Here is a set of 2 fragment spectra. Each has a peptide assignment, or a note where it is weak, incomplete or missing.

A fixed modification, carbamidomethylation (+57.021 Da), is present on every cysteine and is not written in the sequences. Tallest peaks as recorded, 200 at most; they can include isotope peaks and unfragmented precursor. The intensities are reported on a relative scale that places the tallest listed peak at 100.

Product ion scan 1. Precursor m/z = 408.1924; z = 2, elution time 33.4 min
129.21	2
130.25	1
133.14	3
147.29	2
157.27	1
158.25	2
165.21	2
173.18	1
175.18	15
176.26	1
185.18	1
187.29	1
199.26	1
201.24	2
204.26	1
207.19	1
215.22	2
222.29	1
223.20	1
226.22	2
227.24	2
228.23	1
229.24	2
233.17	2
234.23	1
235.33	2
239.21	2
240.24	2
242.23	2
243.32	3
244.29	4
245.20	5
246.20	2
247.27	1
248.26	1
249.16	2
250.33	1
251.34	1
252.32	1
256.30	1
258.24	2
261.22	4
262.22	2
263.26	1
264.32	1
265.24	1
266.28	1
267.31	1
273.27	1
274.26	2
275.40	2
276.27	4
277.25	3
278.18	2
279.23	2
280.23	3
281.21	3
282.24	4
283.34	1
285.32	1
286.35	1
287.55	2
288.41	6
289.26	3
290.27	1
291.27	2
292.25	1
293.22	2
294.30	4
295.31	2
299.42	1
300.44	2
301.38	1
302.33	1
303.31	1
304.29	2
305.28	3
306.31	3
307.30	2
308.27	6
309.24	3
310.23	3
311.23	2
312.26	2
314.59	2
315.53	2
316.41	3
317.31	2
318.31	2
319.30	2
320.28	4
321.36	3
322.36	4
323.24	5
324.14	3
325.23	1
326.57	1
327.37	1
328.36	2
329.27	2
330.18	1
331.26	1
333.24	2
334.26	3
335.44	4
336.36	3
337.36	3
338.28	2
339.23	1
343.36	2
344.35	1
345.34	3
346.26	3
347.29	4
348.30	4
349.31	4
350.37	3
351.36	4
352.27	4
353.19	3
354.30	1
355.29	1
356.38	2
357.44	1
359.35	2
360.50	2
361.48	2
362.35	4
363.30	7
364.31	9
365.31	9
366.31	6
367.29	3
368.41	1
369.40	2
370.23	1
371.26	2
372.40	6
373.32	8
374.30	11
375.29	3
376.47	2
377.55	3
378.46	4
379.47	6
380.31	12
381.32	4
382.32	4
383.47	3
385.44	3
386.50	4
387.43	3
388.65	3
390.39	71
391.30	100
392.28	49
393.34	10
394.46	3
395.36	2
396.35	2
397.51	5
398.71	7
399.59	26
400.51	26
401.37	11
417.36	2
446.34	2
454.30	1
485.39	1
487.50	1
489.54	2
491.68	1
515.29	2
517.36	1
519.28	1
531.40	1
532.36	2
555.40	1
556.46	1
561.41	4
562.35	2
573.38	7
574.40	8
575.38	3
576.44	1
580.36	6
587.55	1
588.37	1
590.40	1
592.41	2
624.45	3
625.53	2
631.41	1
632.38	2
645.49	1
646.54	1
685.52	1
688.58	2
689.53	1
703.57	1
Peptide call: no peptide assigned
Precursor neutral mass: 814.370 Da

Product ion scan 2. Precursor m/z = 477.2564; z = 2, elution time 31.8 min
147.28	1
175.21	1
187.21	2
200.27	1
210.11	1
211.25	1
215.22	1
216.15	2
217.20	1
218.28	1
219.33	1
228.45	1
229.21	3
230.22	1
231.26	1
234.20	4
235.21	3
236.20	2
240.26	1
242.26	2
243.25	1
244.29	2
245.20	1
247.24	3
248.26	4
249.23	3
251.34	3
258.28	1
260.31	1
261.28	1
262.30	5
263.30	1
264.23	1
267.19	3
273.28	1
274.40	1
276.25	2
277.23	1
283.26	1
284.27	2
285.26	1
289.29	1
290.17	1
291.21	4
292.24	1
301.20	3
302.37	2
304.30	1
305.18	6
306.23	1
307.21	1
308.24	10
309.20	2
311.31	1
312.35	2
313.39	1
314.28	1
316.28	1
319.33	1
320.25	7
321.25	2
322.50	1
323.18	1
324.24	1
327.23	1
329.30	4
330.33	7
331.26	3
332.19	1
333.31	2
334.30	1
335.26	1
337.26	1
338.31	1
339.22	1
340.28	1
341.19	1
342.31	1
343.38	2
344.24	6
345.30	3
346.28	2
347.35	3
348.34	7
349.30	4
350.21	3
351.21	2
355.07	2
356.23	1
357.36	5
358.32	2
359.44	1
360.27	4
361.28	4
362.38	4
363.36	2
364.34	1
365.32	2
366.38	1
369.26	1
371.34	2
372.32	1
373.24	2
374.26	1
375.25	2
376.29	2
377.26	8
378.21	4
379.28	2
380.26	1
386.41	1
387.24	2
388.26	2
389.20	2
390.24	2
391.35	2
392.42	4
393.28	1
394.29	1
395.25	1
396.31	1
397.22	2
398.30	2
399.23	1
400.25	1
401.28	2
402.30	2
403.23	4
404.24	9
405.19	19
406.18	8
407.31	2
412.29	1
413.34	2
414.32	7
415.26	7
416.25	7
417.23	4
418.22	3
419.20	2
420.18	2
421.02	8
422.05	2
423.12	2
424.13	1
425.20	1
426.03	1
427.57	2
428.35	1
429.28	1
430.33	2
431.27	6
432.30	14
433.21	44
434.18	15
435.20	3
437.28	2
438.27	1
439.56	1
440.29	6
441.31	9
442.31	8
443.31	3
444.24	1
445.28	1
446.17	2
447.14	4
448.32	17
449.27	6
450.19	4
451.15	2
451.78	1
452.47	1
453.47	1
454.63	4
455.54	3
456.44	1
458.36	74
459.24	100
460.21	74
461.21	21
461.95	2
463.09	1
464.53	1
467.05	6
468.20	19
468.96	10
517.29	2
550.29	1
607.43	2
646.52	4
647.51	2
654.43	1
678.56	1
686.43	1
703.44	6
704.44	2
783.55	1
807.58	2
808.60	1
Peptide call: GIHPISDSK
Confidence: 65%
Precursor neutral mass: 952.498 Da
Fragment assignments: y2 234.20 | b3 308.24 | a4 377.26 | b4-H2O 387.24 | b8(2+) 404.24 | b4 405.19 | p-H2O(2+) 468.20

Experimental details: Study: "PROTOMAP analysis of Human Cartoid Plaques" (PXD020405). The biological source of the sample is Homo sapiens. Experimental condition: material: carotid atherosclerotic plaque tissue; clinical group: carotid atherosclerosis; method: SDS-PAGE in-gel tryptic digest, label-free LC-MS/MS; fraction: gel band 19. The sample was digested using trypsin. Method used for fragmentation: CID. Fragment m/z values are accurate only to about 0.5.